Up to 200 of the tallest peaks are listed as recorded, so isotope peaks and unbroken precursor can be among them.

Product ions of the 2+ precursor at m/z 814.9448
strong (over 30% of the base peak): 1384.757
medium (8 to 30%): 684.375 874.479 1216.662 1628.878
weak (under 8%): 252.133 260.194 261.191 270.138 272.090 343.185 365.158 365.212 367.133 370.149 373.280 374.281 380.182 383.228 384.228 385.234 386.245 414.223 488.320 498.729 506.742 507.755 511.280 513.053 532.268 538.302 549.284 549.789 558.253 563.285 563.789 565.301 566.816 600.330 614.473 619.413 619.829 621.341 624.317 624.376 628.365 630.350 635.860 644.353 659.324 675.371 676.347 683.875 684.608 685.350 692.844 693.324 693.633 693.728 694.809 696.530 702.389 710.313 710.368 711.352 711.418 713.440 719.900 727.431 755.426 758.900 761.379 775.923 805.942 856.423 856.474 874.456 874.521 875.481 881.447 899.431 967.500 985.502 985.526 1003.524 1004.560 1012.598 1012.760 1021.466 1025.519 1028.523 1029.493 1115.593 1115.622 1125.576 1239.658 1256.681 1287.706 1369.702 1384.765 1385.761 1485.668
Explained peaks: y2+ = 260.194, y3+ = 373.280, y5+ = 624.376, y6+ = 711.418, y7+ = 874.479, y9+ = 1115.622, y10+ = 1216.662, y11+ = 1287.706, y11++ = 644.353, y12+ = 1384.757, b7+ = 755.426, b12+ = 1369.702, b12++ = 685.350, y7-H2O+ = 856.474, y8-NH3+ = 985.526, y10-NH3++ = 600.330, y12-H2O++ = 683.875, y12-NH3++ = 684.375, b12-H2O++ = 676.347, parent-H2O++ = 805.942, parent+ = 1628.878, internal-PATL = 383.228, internal-PATL isotope = 384.228, internal-PATL 2nd isotope = 385.234, y7+ isotope = 875.481, y12+ isotope = 1385.761
Proposed sequence: LMPATLQYSHNILK (confidence 0.99)
Modifications: none
Precursor error: -0.3 ppm
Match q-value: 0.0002
From protein: Methionine adenosyltransferase (metK, A0A0H3C5U2)
Residues: 149-162
Organism: Caulobacter vibrioides
Observed mass: 1627.875 Da
Peptide ends: one end was not made by the enzyme
Order not shown by the fragments: L1-M2, L6-Q7, H10-N11, L13-K14

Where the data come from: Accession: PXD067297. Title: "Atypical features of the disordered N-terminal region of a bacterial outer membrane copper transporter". Organism: Caulobacter vibrioides NA1000. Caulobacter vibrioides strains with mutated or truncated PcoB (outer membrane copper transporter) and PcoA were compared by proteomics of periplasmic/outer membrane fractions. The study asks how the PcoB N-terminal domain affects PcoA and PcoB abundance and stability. Sample conditions: strain: NA1000; medium: PYE. Proteolysis: trypsin. The instrument was timsTOF Pro.